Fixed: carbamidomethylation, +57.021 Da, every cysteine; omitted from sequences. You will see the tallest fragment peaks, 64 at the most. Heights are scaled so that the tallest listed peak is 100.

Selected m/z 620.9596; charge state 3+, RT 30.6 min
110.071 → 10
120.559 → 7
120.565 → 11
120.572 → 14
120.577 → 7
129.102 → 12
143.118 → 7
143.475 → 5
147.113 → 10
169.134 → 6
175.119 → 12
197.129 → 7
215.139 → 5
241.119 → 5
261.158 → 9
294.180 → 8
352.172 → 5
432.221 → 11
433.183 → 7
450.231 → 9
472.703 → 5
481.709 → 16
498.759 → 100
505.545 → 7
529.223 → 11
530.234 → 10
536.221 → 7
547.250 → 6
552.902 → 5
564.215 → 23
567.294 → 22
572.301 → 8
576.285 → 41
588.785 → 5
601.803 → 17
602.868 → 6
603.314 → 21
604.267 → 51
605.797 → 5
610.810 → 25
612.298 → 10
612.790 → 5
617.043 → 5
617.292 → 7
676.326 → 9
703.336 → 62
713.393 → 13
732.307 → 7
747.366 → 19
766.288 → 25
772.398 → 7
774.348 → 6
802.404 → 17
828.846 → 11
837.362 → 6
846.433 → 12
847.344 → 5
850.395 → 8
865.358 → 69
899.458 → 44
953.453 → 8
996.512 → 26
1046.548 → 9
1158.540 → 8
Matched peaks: 175.12 (y1+), 432.22 (y3+), 547.25 (y4+), 604.27 (y5+), 703.34 (y6+), 352.17 (y6++), 802.40 (y7+), 899.46 (y8+), 450.23 (y8++), 996.51 (y9+), 498.76 (y9++), 766.29 (b6+), 865.36 (b7+), 433.18 (b7++), 481.71 (b8++), 530.23 (b9++), 1158.54 (b10+), 847.34 (b7-H2O+), 472.70 (b8-H2O++), 837.36 (a7+), 169.13 (internal VP-CO), 197.13 (internal VP), 294.18 (internal VPP), 110.07 (imm(H))
Shortlist:
* [Formyl]-NDNAHWVPPVVGDQER - moderate, 65%
Precursor neutral mass: 1859.857 Da

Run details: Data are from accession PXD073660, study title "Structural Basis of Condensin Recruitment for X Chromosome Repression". Organism(s): Caenorhabditis elegans. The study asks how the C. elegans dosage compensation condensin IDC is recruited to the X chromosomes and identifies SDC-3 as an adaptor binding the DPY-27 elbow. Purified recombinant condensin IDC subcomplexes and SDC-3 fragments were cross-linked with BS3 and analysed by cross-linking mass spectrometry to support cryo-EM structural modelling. Experimental condition: treatment: BS3 cross-linking; dose: 0.5 mM BS3; extract: in-gel trypsin digest of cross-linked bands. Protein cleavage by trypsin. Instrument = Orbitrap Ascend.